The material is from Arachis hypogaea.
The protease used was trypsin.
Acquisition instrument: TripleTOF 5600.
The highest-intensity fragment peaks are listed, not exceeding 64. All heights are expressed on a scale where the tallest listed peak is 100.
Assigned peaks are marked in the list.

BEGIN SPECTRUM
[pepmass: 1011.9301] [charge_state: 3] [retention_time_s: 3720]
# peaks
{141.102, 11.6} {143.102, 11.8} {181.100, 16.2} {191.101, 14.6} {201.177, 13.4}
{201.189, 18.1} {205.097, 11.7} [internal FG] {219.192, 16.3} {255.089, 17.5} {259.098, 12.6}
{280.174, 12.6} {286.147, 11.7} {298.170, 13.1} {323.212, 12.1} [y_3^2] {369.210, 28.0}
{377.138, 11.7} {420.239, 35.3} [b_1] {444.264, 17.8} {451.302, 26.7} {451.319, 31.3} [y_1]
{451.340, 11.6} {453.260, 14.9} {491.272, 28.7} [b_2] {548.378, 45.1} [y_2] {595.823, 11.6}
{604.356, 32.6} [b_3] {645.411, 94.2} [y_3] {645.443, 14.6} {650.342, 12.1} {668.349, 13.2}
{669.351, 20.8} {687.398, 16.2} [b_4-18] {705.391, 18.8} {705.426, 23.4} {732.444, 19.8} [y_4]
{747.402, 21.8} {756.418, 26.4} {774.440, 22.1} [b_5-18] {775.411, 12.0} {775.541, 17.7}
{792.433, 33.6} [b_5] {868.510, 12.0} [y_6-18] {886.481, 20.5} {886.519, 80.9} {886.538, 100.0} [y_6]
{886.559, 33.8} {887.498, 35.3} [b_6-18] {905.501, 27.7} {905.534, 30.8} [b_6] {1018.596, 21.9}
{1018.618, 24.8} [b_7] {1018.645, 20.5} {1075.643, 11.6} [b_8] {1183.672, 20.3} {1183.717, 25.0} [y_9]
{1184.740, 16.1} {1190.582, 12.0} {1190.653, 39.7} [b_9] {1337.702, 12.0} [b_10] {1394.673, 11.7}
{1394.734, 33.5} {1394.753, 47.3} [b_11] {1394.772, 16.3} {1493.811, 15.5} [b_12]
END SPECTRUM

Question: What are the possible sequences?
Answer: [iTRAQ8plex]-DALTSLLGDFGVLMIPTVPGSPPK[iTRAQ8plex] (99%)

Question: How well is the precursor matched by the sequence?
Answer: Expected m/z 1011.9100; deviation +19.9 ppm.